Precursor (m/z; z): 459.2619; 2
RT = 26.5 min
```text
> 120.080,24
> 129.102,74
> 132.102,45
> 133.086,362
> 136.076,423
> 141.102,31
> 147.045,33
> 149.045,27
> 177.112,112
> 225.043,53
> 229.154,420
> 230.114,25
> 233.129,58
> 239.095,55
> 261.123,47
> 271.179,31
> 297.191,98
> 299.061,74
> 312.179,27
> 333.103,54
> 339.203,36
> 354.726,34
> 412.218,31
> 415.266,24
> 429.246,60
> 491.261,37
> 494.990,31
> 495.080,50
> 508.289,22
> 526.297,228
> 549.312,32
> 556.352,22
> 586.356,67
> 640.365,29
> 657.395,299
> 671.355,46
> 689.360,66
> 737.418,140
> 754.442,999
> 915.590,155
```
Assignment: YPAKTQPL
Assignment confidence: 99%
PTMs: none; Elemental formula: C43H68N10O12; Theoretical neutral mass: 916.5018 Da; From protein: HLA class II histocompatibility antigen, DR beta 3 chain (HLA-DRB3, P79483); Protein positions: 131-138; Taxon: Homo sapiens; Order not shown by the fragments: K4-Q6
Annotation: 132.10 = y1, 136.08 = imm. Y, 229.15 = y2, 230.11 = int TQ, 233.13 = a2, 261.12 = b2, 297.19 = int PAK, 339.20 = y3-H2O, 429.25 = int AKTQ, 526.30 = int PAKTQ, 586.36 = y5, 640.37 = y6-NH3, 657.40 = y6, 671.36 = b6-H2O, 689.36 = b6, 737.42 = y7-NH3, 754.44 = y7

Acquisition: The sample material stems from Homo sapiens. Conditions of this sample: strain: C1R.B*35:01; material: B-lymphoblastoid cells; genotype: transfected with HLA-B*35:01; treatment: uninfected; extract: HLA class I peptides immunopurified with W6/32 antibody; fraction: pool 9. Keep in mind that nobody digested this sample with a protease before measuring it. What were the spectra measured on? Q Exactive.